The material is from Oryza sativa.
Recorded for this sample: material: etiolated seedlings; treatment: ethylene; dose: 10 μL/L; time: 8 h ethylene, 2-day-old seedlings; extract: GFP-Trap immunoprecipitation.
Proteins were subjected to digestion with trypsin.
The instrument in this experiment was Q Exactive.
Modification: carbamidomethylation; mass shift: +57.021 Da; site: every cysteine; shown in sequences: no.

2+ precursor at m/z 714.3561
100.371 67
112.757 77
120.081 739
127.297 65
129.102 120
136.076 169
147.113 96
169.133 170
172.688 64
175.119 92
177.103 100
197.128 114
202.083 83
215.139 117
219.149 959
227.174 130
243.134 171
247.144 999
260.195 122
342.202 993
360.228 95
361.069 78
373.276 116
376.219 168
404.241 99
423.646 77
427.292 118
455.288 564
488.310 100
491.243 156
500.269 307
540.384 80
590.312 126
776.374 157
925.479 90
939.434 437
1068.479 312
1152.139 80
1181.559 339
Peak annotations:
147.113	y1
376.219	y4
491.243	y5
590.312	y6
776.374	y8
939.434	y9
1068.479	y10
1181.559	y11
247.144	b2
360.228	b3
129.102	y1-H2O
219.149	a2
215.139	internal LE-CO
243.134	internal LE
120.081	immonium F
136.076	immonium Y
Assignment: VFLEYADVDGATK [secure, 99%]
Formula: C65H98N14O22 | Calculated mass: 1426.6980 Da | Matched intensity: 58% | Cleavages seen: 8 of 12 | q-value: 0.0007 | Order not fixed by the main ion series: V1-F2, A6-D7, G10-T12